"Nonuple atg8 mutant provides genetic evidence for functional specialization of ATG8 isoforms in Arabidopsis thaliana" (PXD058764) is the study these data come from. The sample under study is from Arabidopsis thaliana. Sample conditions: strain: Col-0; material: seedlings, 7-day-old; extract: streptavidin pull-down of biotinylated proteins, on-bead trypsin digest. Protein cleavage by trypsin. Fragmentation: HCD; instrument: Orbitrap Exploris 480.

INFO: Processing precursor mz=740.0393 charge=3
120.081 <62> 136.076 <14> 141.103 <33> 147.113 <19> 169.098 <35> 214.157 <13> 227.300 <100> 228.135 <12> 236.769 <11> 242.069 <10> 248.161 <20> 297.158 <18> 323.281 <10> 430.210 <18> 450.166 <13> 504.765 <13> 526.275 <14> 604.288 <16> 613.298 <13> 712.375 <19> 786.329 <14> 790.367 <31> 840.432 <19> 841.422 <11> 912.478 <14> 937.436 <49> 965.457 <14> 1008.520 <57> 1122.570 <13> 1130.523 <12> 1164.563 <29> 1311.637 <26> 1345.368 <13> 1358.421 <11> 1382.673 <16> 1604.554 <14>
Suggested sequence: QIGMFTFTGLNPAQVSFMTK
ID confidence: fairly high
Mods: none
Calculated monoisotopic mass: 2217.0962 Da
Precursor mass error: -0.1 ppm
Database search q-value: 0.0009
Fragment annotation:
m/z 120.081: imm. F
m/z 147.113: y1
m/z 214.157: a2
m/z 248.161: y2
m/z 297.158: PAQ internal
m/z 430.210: b4
m/z 504.765: y9++
m/z 526.275: y4
m/z 613.298: y5
m/z 712.375: y6
m/z 840.432: y7
m/z 965.457: b9-H2O
m/z 1008.520: y9
m/z 1122.570: y10